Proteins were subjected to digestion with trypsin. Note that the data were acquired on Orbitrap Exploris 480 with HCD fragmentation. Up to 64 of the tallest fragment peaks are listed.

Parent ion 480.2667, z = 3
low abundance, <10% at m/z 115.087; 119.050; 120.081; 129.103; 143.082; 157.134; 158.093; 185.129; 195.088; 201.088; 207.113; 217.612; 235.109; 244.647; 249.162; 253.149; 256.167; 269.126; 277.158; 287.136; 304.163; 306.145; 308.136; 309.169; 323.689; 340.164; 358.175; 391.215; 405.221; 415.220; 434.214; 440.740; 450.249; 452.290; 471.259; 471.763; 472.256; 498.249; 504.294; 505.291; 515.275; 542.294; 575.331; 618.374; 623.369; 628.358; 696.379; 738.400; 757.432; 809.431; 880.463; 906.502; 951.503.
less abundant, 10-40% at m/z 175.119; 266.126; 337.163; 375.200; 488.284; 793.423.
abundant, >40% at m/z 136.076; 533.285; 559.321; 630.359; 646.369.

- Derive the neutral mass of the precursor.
  M = (m/z − 1.00728) × 3 = 1437.778 Da.

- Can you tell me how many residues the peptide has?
  The peptide has 14 residues.

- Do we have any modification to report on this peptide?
  No, none to report.

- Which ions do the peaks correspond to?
  y1 +R 175.119
y2 +E 304.163
y3 +A 375.200
y4 +L 488.284
y4^2 244.647
y5 +A 559.321
y6 +A 630.359
y7 +Y 793.423
y8 +L 906.502
b2 +GH 195.088
b3 +A 266.126
b4 +A 337.163
b5 +P 434.214
b5^2 217.612
b6 +V 533.285
b7 +L 646.369
b7^2 323.689
b8 +Y 809.431
b8^2 405.221
b9 +A 880.463
b9^2 440.740
b10 +A 951.503
y1-17 158.093
y2-17 287.136
y3-17 358.175
y4-17 471.259
y5-17 542.294
b6-18 515.275
b7-18 628.358
a4 309.169
a6 505.291
a7 618.374
int AA-28 115.087
int AA 143.082
int AL-28 157.134
int AL 185.129
int AE 201.088
int YA-28 207.113
int YA 235.109
int LY-28 249.162
int AAL 256.167
int LY 277.158
int YAA 306.145
immonium Y 136.076

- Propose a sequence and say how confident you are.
  GHAAPVLYAALAER (99%)

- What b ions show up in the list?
  b2, b3, b4, b5, b6, b7, b8, b9 and b10.

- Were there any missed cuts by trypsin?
  No missed cleavages.